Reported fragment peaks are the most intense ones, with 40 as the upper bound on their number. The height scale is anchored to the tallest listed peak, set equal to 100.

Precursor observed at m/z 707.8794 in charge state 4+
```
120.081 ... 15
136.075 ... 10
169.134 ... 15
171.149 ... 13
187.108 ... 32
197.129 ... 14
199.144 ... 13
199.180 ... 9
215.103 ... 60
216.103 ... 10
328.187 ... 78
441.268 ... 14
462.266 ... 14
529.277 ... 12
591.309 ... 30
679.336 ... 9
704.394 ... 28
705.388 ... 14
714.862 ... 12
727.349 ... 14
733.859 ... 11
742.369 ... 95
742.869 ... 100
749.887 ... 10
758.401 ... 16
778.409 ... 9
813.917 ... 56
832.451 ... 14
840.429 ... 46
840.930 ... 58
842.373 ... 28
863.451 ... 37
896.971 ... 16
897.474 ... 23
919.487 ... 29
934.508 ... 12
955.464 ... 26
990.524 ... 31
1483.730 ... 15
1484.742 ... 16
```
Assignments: {"120.081": "F immonium", "171.149": "a(2)", "199.144": "b(2)", "441.268": "b(4)", "462.266": "y(4)", "591.309": "y(5)", "704.394": "y(6)", "749.887": "b(14)++", "813.917": "b(15)++", "832.451": "y(7)", "863.451": "b(16)++", "919.487": "y(8)", "990.524": "y(9)"}
Peptide: VVLEKPFGHDFASAQVLASQLESSLR - good
Formula: C127H202N34O39 | Monoisotopic mass: 2827.4868 Da | Mass error: +0.6 ppm | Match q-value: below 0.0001 | Observed mass: 2827.488 Da | Order not fixed by the main ion series: L3-E4, K5-A14, S23-R26

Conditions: Source species: Scophthalmus maximus. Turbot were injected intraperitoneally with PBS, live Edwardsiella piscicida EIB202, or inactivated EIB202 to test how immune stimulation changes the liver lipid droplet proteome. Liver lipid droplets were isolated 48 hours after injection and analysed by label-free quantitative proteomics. Recorded for this sample: material: liver lipid droplets; time: 48 hours post-injection; treatment: PBS injection (control). The protein sample was treated with trypsin for digestion. The instrument was Q Exactive HF, and the fragmentation method was HCD.